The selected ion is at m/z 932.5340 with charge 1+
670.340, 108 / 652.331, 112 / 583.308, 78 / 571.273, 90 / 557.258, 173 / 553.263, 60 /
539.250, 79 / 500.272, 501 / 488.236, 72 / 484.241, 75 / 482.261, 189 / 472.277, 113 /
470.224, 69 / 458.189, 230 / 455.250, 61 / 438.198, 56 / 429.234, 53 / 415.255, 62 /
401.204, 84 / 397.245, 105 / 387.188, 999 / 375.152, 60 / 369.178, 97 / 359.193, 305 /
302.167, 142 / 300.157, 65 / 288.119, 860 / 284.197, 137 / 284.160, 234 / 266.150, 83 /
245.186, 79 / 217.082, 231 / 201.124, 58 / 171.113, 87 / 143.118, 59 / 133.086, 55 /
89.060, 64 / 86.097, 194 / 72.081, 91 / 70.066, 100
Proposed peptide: SEAVISTIL 99%
Modified residues: none; Formula: C41H73N9O15; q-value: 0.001; Protein: Phospholipid-transporting ATPase IF (ATP11B, Q9Y2G3); Position in protein: 299-307; Protein's organism: Homo sapiens; Neutral mass: 931.527 Da; Order taken from the database: S1-E2, S6-T7
Assigned peaks: 72.081 V immonium, 86.097 L/I immonium, 143.118 int. AV-CO, 171.113 int. AV, 201.124 int. IS, 217.082 b2, 245.186 y2, 284.197 int. AVI, 288.119 b3, 300.157 int. EAV, 359.193 a4, 369.178 b4-H2O, 387.188 b4, 415.255 y4-H2O, 472.277 a5, 482.261 b5-H2O, 500.272 b5, 670.340 b7-H2O

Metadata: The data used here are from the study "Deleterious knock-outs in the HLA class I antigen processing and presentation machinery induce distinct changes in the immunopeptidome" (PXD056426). Sample from Homo sapiens. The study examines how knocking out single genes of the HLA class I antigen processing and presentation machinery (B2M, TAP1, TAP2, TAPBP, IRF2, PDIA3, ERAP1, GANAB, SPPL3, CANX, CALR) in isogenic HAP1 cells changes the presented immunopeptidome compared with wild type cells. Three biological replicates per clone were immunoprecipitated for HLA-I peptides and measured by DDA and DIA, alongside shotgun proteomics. Conditions of this sample: strain: HAP1; material: cultured cells; extract: HLA class I immunopeptides (W6/32 immunoprecipitation). The experiment did not involve protease digestion of the sample. Instrument: Q Exactive HF; fragmentation: HCD.